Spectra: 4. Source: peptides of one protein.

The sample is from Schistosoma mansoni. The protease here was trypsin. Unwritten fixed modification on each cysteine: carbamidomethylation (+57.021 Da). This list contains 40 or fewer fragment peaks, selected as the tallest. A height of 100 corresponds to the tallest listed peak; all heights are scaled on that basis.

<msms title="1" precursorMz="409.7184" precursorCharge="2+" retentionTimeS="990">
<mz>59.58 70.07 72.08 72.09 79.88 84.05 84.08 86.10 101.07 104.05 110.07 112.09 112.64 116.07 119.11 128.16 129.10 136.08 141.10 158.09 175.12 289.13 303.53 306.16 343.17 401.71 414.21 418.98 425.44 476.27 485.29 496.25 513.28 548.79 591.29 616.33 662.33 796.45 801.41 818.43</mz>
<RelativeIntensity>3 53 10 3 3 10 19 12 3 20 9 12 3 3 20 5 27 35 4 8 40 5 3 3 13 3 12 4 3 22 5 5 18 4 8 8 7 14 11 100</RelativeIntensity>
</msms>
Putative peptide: RADAVMR
Certainty: 99%
Close rivals: nothing close
Interpreted peaks: 818.43 precursor; 175.12 y(1); 476.27 y(4); 104.05 immonium M; 513.28 b(5); 343.17 b(3); 414.21 b(4); 112.09 immonium R-NH3; 72.08 immonium V; 591.29 y(5); 158.09 y(1)-NH3; 662.33 y(6); 485.29 a(5); 496.25 b(5)-NH3; 289.13 y(2)-NH3; 306.16 y(2)

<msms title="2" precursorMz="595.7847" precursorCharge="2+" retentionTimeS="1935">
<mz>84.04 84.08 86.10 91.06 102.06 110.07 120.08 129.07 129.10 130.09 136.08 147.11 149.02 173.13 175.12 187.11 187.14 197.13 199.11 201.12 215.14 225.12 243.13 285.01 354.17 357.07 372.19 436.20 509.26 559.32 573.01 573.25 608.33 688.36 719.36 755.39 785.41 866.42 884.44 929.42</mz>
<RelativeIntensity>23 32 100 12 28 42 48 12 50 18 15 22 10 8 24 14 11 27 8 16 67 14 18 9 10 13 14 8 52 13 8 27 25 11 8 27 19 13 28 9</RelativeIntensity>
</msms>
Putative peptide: EIEFVHNM(ox)R
Certainty: 99%
Close rivals: nothing close
Interpreted peaks: 86.10 immonium L/I; 215.14 a(2); 509.26 y(4)-CH4SO; 120.08 immonium F; 110.07 immonium H; 884.44 y(7)-CH4SO; 102.06 a(1); 573.25 y(4); 755.39 y(6)-CH4SO; 608.33 y(5)-CH4SO; 175.12 y(1); 84.04 immonium E-H2O; 243.13 b(2); 225.12 b(2)-H2O; 354.17 b(3)-H2O; 436.20 y(3)

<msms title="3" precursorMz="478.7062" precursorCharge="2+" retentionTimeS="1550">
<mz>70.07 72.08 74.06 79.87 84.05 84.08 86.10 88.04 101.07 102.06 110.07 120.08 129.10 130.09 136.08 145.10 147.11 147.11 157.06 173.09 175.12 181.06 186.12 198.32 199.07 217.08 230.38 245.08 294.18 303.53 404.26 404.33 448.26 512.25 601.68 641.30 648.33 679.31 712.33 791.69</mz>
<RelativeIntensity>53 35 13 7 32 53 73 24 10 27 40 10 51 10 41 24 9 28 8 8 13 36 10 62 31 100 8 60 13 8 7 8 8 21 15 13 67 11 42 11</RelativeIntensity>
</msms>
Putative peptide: DEAEAM(ox)FK
Certainty: 99%
Close rivals: nothing close
Interpreted peaks: 217.08 a(2); 648.33 y(6)-CH4SO; 245.08 b(2); 84.08 immonium K-NH3; 129.10 y(1)-H2O; 712.33 y(6); 84.05 immonium E-H2O; 147.11 y(1); 102.06 immonium E; 88.04 a(1); 512.25 y(4); 641.30 y(5); 294.18 y(2); 130.09 y(1)-NH3; 120.08 immonium F; 448.26 y(4)-CH4SO

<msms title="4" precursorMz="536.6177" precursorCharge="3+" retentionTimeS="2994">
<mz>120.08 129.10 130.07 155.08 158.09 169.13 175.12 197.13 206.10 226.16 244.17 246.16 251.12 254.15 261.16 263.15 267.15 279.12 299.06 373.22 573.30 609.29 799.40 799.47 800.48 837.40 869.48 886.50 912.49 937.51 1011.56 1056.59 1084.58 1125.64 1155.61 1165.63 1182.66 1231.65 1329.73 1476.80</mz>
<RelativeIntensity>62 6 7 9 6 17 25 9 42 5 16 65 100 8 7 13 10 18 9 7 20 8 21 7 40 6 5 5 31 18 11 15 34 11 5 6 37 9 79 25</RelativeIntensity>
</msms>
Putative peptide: MFFGPVISRPTEAR
Certainty: 99%
Close rivals: nothing close
Interpreted peaks: 251.12 a(2); 1329.73 y(12); 246.16 y(2); 120.08 immonium F; 1182.66 y(11); 912.49 y(8)-NH3; 175.12 y(1); 1476.80 y(13); 799.40 y(7)-NH3; 573.30 y(5); 279.12 b(2); 169.13 PV-CO internal; 1011.56 y(9)-NH3; 1125.64 y(10); 197.13 PV internal; 155.08 GP internal; 254.15 GPV internal; 158.09 y(1)-NH3; 1165.63 y(11)-NH3

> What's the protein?
EF-hand domain-containing protein (A0A5K4FCA5).

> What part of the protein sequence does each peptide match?
RADAVMR (247-253), EIEFVHNMR (277-285), DEAEAMFK (332-339), MFFGPVISRPTEAR (373-386).

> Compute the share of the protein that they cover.
They cover 10% of the protein, 38 of its 386 residues.